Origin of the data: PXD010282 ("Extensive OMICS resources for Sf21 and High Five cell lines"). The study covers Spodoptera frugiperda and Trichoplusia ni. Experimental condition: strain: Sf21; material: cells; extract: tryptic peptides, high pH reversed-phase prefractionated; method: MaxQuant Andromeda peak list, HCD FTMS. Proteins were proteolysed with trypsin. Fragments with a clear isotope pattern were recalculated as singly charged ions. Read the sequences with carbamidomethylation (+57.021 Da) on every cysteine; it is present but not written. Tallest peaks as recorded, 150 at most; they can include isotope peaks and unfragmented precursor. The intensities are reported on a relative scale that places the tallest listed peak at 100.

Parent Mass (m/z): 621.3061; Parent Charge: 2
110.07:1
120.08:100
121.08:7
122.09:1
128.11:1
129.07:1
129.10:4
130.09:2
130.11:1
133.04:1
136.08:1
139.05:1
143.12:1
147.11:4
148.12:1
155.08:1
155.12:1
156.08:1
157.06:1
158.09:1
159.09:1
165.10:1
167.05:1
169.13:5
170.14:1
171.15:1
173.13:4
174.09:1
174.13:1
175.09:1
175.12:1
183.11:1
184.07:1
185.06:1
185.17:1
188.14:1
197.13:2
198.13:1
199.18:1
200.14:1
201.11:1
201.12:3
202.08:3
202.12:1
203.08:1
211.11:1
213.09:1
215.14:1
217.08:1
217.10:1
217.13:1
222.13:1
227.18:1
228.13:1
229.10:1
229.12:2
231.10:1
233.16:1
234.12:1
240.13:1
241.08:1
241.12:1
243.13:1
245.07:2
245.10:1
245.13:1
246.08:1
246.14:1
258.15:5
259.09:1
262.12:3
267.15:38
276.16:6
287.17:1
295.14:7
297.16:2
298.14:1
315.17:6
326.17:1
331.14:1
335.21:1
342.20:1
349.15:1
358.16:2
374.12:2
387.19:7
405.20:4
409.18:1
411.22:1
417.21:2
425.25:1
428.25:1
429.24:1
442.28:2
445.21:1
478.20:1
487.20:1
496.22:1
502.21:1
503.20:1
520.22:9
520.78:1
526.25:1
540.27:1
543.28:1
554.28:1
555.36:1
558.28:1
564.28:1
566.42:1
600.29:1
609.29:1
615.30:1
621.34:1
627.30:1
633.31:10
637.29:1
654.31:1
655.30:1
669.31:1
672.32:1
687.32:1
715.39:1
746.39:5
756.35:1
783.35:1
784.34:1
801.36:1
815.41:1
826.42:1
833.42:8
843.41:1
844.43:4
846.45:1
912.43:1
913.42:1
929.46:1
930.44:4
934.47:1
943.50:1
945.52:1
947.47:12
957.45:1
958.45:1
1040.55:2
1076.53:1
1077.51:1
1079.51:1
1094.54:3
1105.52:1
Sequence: FFNSLLDEEK
Probability correct: 0.99
Alternative assignments: none
Elemental formula: C57H84N12O19
Mass error: +0.1 ppm
Intensity explained: 84%
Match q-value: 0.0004
Observed mass: 1240.598 Da
Residues the ladder does not order: none
Fragment annotation: y1 147.11, y2 276.16, y3 405.20, y4 520.22, y5 633.31, y6 746.39, y7 833.42, y7++ 417.21, y8 947.47, y9 1094.54, b2 295.14, b3 409.18, b4 496.22, y1-H2O 129.10, y1-NH3 130.09, y2-H2O 258.15, y3-H2O 387.19, y4-H2O 502.21, y5-H2O 615.30, y7-H2O 815.41, y8-H2O 929.46, y8-NH3 930.44, y9-H2O 1076.53, y9-NH3 1077.51, b4-H2O 478.20, a2 267.15, internal-SL-CO 173.13, internal-NS-CO 174.09, internal-SL-H2O 183.11, internal-NS-H2O 184.07, internal-LL-CO 199.18, internal-SL 201.12, internal-NS 202.08, internal-LL 227.18, internal-LD 229.12, internal-EE-CO 231.10, internal-FN-CO 234.12, internal-EE-H2O 241.08, internal-EE 259.09, internal-FN 262.12, internal-NSL-H2O 297.16, internal-NSL 315.17, internal-FNS-H2O 331.14, internal-LLD 342.20, internal-FNS 349.15, internal-LDE 358.16, internal-DEE 374.12, internal-NSLL 428.25, internal-SLLD 429.24, internal-LDEE 487.20, immonium F 120.08, immonium F 13C 121.08, immonium F 13C2 122.09, y1-H2O 13C 130.11, y1 13C 148.12, internal-SL-CO 13C 174.13, internal-SL 13C 202.12, internal-NS 13C 203.08